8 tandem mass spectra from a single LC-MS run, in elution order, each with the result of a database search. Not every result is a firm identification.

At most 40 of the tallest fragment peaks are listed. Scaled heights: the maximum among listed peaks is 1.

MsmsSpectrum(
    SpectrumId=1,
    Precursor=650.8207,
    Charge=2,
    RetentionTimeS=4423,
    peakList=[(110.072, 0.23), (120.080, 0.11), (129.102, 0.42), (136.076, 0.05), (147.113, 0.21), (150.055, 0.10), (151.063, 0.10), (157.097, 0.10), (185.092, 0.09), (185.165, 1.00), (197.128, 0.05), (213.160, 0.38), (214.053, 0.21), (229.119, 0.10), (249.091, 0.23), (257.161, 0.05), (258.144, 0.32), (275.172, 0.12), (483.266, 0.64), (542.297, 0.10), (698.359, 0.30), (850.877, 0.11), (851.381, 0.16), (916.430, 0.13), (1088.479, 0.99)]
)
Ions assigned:
y5: 483.266
y7 +TN: 698.359
y9 +SM: 916.430
y11 +GD: 1088.479
b2 +VL: 213.160
a2: 185.165
Candidates: {"VLGDSMTNPGPGR": "90%"}
Error: +2.1 ppm
Matched intensity: 55%
Order taken from the database: V1-L2, G3-D4, S5-M6, T7-N8, P9-R13

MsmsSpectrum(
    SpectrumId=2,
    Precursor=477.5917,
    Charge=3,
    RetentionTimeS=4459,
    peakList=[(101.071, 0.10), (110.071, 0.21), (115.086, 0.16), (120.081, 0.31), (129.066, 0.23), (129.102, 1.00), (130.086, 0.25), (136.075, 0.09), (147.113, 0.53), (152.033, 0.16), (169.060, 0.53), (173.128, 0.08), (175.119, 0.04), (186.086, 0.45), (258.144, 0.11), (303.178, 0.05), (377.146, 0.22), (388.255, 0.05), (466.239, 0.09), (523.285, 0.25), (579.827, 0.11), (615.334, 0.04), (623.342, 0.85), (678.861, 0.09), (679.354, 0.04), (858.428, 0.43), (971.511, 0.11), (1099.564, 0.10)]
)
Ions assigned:
y1 +K: 147.113
y3 +LQ: 388.255
y9(2+): 523.285
y10(2+) +L: 579.827
y11(2+) +S: 623.342
b2 +GQ: 186.086
y1-18: 129.102
y1-17: 130.086
y2-17: 258.144
y12-17(2+): 678.861
b2-17: 169.060
imm. Q: 101.071
Candidates: {"GQSLLRSDADLQK": "90%"}
Error: +0.5 ppm
Matched intensity: 65%
Order taken from the database: G1-Q2, L5-D10, L11-Q12

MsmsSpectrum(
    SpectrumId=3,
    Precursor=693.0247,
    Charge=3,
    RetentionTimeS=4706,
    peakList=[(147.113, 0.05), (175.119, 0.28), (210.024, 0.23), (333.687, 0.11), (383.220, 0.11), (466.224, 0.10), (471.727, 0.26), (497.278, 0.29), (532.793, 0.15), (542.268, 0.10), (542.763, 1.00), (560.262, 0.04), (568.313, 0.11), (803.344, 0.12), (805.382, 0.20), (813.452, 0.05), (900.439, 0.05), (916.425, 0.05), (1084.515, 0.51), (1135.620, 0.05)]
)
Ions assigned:
y1 +K: 147.113
y8: 805.382
y9(2+) +H: 471.727
y11 +AA: 1084.515
y11(2+): 542.763
b6(2+): 333.687
b7(2+) +V: 383.220
b9(2+) +LD: 497.278
b10(2+) +A: 532.793
b11 +A: 1135.620
b11(2+): 568.313
b18-18(2+): 900.439
Candidates: {"GRLTTHVLDAAHGC(+57.02)PGSSIK": "90%"}
Error: -0.6 ppm
Matched intensity: 75%
Order taken from the database: G1-H6, L8-D9, G13-I19

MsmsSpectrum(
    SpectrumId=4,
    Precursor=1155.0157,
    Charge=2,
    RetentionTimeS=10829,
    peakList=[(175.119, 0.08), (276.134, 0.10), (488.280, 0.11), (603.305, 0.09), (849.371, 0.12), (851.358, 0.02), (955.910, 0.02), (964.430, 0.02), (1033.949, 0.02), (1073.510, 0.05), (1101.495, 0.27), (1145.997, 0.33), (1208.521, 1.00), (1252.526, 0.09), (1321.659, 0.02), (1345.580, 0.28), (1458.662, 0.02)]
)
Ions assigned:
y1 +R: 175.119
y4 +EAI: 488.280
y5 +D: 603.305
y7 +MD: 849.371
y10 +PFD: 1208.521
y11 +H: 1345.580
y12 +L: 1458.662
y15(2+) +YC(+57.02)E: 955.910
y17(2+) +GV: 1033.949
b7: 851.358
b8 +L: 964.430
b9 +H: 1101.495
a9: 1073.510
p-18(2+): 1145.997
Candidates: {"EIGVYC(+57.02)ELHPFDMDDEAIR": "99%"}
Error: +1.2 ppm
Matched intensity: 92%
Order taken from the database: E1-I2, G3-V4, Y5-E7, P10-D12, M13-D14, E16-I18

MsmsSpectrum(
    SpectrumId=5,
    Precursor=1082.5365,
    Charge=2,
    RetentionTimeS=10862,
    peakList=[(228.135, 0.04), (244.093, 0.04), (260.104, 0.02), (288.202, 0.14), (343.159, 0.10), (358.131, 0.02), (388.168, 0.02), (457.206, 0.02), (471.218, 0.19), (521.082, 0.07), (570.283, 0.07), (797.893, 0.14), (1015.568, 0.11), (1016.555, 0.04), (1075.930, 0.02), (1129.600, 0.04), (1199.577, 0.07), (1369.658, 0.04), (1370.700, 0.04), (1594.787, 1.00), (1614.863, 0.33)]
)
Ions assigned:
y2 +IR: 288.202
y10: 1199.577
y12 +GL: 1369.658
y14 +PQ: 1594.787
y14(2+): 797.893
b2 +LN: 228.135
b4 +NE: 471.218
b5 +V: 570.283
int. NE: 244.093
int. NEV: 343.159
int. NNEV: 457.206
Candidates: {"LNNEVPQGLSSC(+57.02)IFTTDIR": "45%", "LNNEVPQGLSSC(+57.02)IFTTDLR": "45%"}
Leucine and isoleucine cannot be told apart here.

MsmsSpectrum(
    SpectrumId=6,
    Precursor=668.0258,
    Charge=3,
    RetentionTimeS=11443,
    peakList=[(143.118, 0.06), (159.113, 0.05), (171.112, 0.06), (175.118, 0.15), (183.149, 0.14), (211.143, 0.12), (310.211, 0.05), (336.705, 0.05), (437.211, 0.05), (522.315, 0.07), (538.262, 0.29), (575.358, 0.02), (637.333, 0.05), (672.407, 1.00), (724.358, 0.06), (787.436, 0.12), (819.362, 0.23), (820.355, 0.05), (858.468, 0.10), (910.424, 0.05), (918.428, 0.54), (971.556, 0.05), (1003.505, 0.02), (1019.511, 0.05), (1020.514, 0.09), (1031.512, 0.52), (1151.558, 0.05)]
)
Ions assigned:
y5: 575.358
y6 +P: 672.407
y6(2+): 336.705
y7 +D: 787.436
y8 +A: 858.468
y9 +I: 971.556
b7: 819.362
b8 +V: 918.428
b9 +I: 1031.512
Candidates: {"AAEERFDVIIADPPAFIK": "90%"}
Error: -0.8 ppm
Matched intensity: 64%
Order taken from the database: A1-D7, P14-K18

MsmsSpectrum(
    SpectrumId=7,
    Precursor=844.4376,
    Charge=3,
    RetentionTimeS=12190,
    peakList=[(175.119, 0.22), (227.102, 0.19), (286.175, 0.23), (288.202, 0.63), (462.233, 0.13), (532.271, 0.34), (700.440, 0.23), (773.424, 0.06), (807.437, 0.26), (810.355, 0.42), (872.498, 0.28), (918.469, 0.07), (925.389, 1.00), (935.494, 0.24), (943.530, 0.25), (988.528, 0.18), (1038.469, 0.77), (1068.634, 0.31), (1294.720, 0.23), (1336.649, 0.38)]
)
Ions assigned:
y6: 532.271
y8 +FK: 807.437
y9 +Q: 935.494
b7: 773.424
b8 +V: 872.498
b9 +A: 943.530
b12 +YDD: 1336.649
y9-17: 918.469
int. FKGE: 462.233
Candidates: {"GFIRAEVVAYDDFIQFKGEAGAK": "90%"}
Error: +2.1 ppm
Matched intensity: 31%
Order taken from the database: G1-V7, Y10-D12, F13-I14, F16-K17, G18-K23

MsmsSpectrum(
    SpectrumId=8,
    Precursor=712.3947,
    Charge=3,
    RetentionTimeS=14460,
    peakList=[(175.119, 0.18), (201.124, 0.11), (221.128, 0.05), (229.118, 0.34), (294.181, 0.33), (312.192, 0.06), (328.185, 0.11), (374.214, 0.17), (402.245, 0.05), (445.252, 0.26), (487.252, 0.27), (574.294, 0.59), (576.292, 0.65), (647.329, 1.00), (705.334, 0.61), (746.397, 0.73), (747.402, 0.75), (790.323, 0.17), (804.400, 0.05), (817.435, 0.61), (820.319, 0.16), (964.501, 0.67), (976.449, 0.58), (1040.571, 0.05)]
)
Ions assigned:
y1 +R: 175.119
y3 +AQ: 374.214
y4 +A: 445.252
y5 +M: 576.292
y6 +A: 647.329
y7 +V: 746.397
y8 +A: 817.435
y9 +F: 964.501
b7: 747.402
b4-17: 487.252
b10-18: 1040.571
int. PLT-18: 294.181
int. PLT: 312.192
Candidates: {"LFKDSGVPLTIFAVAMAAQR": "90%"}
Error: +0.7 ppm
Matched intensity: 67%
Order taken from the database: L1-V7, P8-I11, A18-Q19

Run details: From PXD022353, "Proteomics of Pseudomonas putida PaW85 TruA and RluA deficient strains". Sample species: Pseudomonas putida KT2440. Experimental condition: strain: PaW85 (KT2440 isogenic); material: whole cells; genotype: wild type; medium: M9 glucose + casamino acids; time: mid-log phase. The sample was digested using trypsin. What were the spectra measured on? LTQ Orbitrap XL.